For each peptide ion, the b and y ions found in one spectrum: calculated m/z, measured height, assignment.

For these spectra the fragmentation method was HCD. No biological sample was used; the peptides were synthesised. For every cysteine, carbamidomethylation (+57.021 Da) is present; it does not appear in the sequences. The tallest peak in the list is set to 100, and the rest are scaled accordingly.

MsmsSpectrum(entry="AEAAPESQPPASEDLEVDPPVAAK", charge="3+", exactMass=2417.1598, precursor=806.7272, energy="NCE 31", ions={147.113: (36, "y1"), 201.087: (48, "b2"), 218.150: (10, "y2"), 243.158: (1, "y5++"), 272.124: (43, "b3"), 289.187: (15, "y3"), 343.161: (11, "b4"), 440.214: (9, "b5"), 569.257: (2, "b6"), 577.309: (5, "y11++"), 582.361: (100, "y6"), 641.830: (5, "y12++"), 769.391: (9, "y15++"), 784.347: (13, "b8"), 796.456: (10, "y8"), 817.917: (27, "y16++"), 925.499: (17, "y9"), 978.453: (8, "b10"), 1038.510: (6, "y20++"), 1136.522: (1, "b12"), 1380.591: (1, "b14"), 1537.774: (1, "y15")})

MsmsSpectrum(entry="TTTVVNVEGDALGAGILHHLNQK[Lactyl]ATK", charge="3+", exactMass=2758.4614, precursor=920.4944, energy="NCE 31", ions={147.113: (24, "y1"), 203.103: (42, "b2"), 248.160: (12, "y2"), 304.150: (44, "b3"), 319.198: (26, "y3"), 381.211: (1, "y6++"), 403.219: (89, "b4"), 502.287: (17, "b5"), 506.283: (3, "y8++"), 519.314: (32, "y4"), 574.812: (3, "y9++"), 616.330: (14, "b6"), 631.354: (3, "y10++"), 647.372: (21, "y5"), 687.896: (1, "y11++"), 715.398: (7, "b7"), 716.407: (8, "y12++"), 761.415: (38, "y6"), 780.436: (54, "y14++"), 836.978: (8, "y15++"), 872.497: (71, "y16++"), 874.499: (28, "y7"), 874.963: (5, "b18++"), 901.463: (7, "b9"), 930.010: (30, "y17++"), 958.521: (65, "y18++"), 1011.558: (26, "y8"), 1023.042: (84, "y19++"), 1057.055: (1, "b21++"), 1072.577: (67, "y20++"), 1121.085: (20, "b22++"), 1129.598: (100, "y21++"), 1148.617: (32, "y9"), 1179.132: (59, "y22++"), 1228.666: (4, "y23++"), 1261.701: (16, "y10"), 1329.714: (3, "y25++"), 1385.691: (5, "b15"), 1431.807: (15, "y12"), 1498.775: (1, "b16"), 1502.844: (4, "y13"), 1559.865: (11, "y14"), 1672.949: (2, "y15"), 1743.986: (1, "y16")})

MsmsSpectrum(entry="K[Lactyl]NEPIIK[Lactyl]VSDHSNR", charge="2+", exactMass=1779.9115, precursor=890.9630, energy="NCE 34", ions={175.119: (17, "y1"), 289.162: (6, "y2"), 315.166: (47, "b2"), 376.194: (11, "y3"), 444.209: (53, "b3"), 513.253: (64, "y4"), 564.294: (8, "y9++"), 628.280: (8, "y5"), 654.346: (8, "b5"), 669.362: (21, "y11++"), 715.312: (52, "y6"), 767.430: (8, "b6"), 814.380: (50, "y7"), 1014.496: (67, "y8"), 1127.580: (52, "y9"), 1240.664: (11, "y10"), 1337.717: (100, "y11"), 1466.760: (16, "y12")})

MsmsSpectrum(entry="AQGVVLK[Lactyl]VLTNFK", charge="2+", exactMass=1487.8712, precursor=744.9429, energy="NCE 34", ions={147.113: (14, "y1"), 200.103: (91, "b2"), 257.124: (100, "b3"), 294.181: (22, "y2"), 356.193: (37, "b4"), 408.224: (34, "y3"), 455.261: (7, "b5"), 509.272: (60, "y4"), 517.816: (3, "y8++"), 568.345: (2, "b6"), 622.356: (51, "y5"), 721.424: (48, "y6"), 768.461: (4, "b7"), 921.540: (50, "y7"), 1034.625: (61, "y8"), 1133.693: (66, "y9"), 1232.761: (6, "y10"), 1289.783: (41, "y11")})

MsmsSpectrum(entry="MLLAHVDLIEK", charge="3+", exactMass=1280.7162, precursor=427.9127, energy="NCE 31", ions={147.113: (20, "y1"), 195.123: (1, "y3++"), 245.132: (9, "b2"), 276.155: (6, "y2"), 283.660: (1, "b5++"), 358.216: (1, "b3"), 389.239: (3, "y3"), 390.707: (1, "b7++"), 427.243: (100, "y7++"), 462.761: (16, "y8++"), 502.324: (3, "y4"), 519.303: (19, "y9++"), 566.312: (1, "b5"), 575.845: (17, "y10++"), 617.350: (6, "y5"), 716.419: (9, "y6"), 780.407: (2, "b7"), 853.478: (6, "y7"), 893.491: (2, "b8"), 924.515: (5, "y8"), 1037.599: (2, "y9")})

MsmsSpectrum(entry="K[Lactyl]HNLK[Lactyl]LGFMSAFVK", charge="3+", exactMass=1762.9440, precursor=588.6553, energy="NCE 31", ions={147.113: (44, "y1"), 197.128: (69, "y3++"), 226.616: (3, "b3++"), 246.181: (36, "y2"), 338.182: (62, "b2"), 383.216: (13, "b5++"), 393.250: (16, "y3"), 415.217: (9, "y7++"), 452.225: (25, "b3"), 464.287: (17, "y4"), 541.803: (11, "b8++"), 551.319: (100, "y5"), 565.309: (60, "b4"), 607.324: (8, "b9++"), 682.359: (80, "y6"), 765.425: (90, "b5"), 829.428: (23, "y7"), 878.509: (18, "b6"), 886.449: (93, "y8"), 935.531: (16, "b7"), 999.533: (29, "y9")})

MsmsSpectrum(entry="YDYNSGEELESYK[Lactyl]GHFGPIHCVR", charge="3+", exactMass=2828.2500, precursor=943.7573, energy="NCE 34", ions={175.119: (68, "y1"), 274.187: (13, "y2"), 279.098: (100, "b2"), 442.161: (15, "b3"), 556.204: (4, "b4"), 590.296: (9, "y10++"), 643.236: (7, "b5"), 838.435: (52, "y7"), 879.923: (6, "y14++"), 1094.018: (16, "y18++"), 1179.584: (65, "y10")})

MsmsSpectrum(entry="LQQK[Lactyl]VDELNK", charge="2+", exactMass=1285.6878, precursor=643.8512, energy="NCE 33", ions={147.113: (43, "y1"), 242.150: (100, "b2"), 261.156: (69, "y2"), 370.208: (23, "b3"), 374.240: (37, "y3"), 457.235: (9, "b7++"), 459.251: (5, "y7++"), 503.282: (38, "y4"), 523.280: (7, "y8++"), 570.325: (13, "b4"), 587.309: (5, "y9++"), 618.309: (94, "y5"), 669.393: (4, "b5"), 717.378: (97, "y6"), 784.420: (5, "b6"), 913.463: (3, "b7"), 917.494: (85, "y7"), 1045.552: (96, "y8"), 1173.611: (6, "y9")})

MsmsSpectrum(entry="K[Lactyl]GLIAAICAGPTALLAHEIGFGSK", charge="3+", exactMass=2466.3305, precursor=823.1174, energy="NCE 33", ions={147.113: (4, "y1"), 234.145: (2, "y2"), 258.145: (39, "b2"), 291.166: (9, "y3"), 371.229: (100, "b3"), 437.725: (2, "y8++"), 438.235: (4, "y4"), 484.313: (8, "b4"), 495.256: (15, "y5"), 555.350: (5, "b5"), 608.340: (9, "y6"), 621.846: (2, "y12++"), 626.387: (8, "b6"), 720.896: (8, "y14++"), 737.383: (10, "y7"), 739.471: (3, "b7"), 749.407: (18, "y15++"), 784.925: (10, "y16++"), 874.442: (20, "y8"), 945.479: (24, "y9"), 1058.563: (19, "y10"), 1089.093: (2, "b21++"), 1171.647: (17, "y11"), 1242.684: (9, "y12"), 1343.732: (3, "y13"), 1440.785: (20, "y14"), 1497.806: (26, "y15"), 1568.843: (12, "y16")})

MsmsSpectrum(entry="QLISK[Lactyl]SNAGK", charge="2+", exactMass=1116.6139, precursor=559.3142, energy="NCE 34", ions={147.113: (10, "y1"), 204.134: (20, "y2"), 242.150: (21, "b2"), 275.171: (13, "y3"), 338.685: (2, "y6++"), 355.234: (7, "b3"), 382.201: (7, "y7++"), 389.214: (13, "y4"), 438.743: (4, "y8++"), 442.266: (1, "b4"), 476.246: (45, "y5"), 676.362: (24, "y6"), 763.394: (100, "y7"), 876.479: (60, "y8"), 971.516: (2, "b9"), 989.563: (5, "y9")})

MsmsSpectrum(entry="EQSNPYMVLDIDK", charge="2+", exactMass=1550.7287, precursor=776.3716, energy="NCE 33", ions={147.113: (100, "y1"), 258.108: (24, "b2"), 262.140: (13, "y2"), 345.140: (8, "b3"), 375.224: (15, "y3"), 490.251: (21, "y4"), 603.335: (20, "y5"), 702.403: (30, "y6"), 833.444: (21, "y7"), 996.507: (16, "y8"), 1093.560: (47, "y9"), 1294.635: (17, "y11")})

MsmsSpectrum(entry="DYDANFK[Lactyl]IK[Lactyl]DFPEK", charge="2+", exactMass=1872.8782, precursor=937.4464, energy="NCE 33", ions={147.113: (28, "y1"), 279.098: (40, "b2"), 373.208: (100, "y3"), 394.124: (47, "b3"), 465.162: (14, "b4"), 520.277: (47, "y4"), 635.304: (24, "y5"), 726.273: (15, "b6"), 835.420: (55, "y6"), 948.504: (57, "y7"), 1148.620: (50, "y8"), 1295.688: (24, "y9"), 1409.731: (17, "y10")})